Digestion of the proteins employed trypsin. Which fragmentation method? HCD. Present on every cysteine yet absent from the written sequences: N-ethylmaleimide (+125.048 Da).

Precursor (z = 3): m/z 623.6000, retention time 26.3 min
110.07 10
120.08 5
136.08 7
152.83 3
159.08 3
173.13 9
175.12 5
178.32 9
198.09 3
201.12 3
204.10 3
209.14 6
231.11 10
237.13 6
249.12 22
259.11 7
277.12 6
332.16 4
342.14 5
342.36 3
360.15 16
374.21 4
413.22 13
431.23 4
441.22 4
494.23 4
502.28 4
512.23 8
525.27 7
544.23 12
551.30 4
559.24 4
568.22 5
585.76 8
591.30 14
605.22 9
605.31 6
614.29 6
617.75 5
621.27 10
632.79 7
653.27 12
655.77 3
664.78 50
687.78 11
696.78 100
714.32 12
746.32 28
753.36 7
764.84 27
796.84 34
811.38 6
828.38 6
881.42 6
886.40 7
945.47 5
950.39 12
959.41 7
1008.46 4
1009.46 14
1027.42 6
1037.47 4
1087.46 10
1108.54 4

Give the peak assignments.
175.12 y_1+ +R, 374.21 y_3+ +AQ, 502.28 y_4+ +Q, 950.39 y_8+, 1087.46 y_9+ +H, 544.23 y_9++, 617.75 y_10++ +M[+15.9949], 653.27 y_11++ +A, 696.78 y_12++ +S, 746.32 y_13++ +V, 796.84 y_14++ +T, 277.12 b_2+ +EF, 614.29 y_5-NH3+, 886.40 y_8-CH4SO+, 512.23 y_9-CH4SO++, 621.27 y_11-CH4SO++, 664.78 y_12-CH4SO++, 687.78 y_12-H2O++, 714.32 y_13-CH4SO++, 764.84 y_14-CH4SO++, 259.11 b_2-H2O+, 360.15 b_3-H2O+, 249.12 a_2+, 159.08 internal SA, 173.13 internal TV-CO, 201.12 internal TV, 110.07 imm. H, 120.08 imm. F

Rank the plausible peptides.
EFTVSAM[+15.9949]HGDM[+15.9949]EQAQR
How sure: confident
Runners-up: nothing close

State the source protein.
ATP-dependent RNA helicase eIF4A (RHTO0S_18e01772g, A0A061BKP0, Rhodotorula toruloides), residues 306 to 321 (not unique: other genes encoding it, 2).

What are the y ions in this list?
y1, y3, y4, y8, y9, y10, y11, y12, y13 and y14.

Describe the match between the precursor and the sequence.
m/z (calc) = 623.6016; error = -2.5 ppm.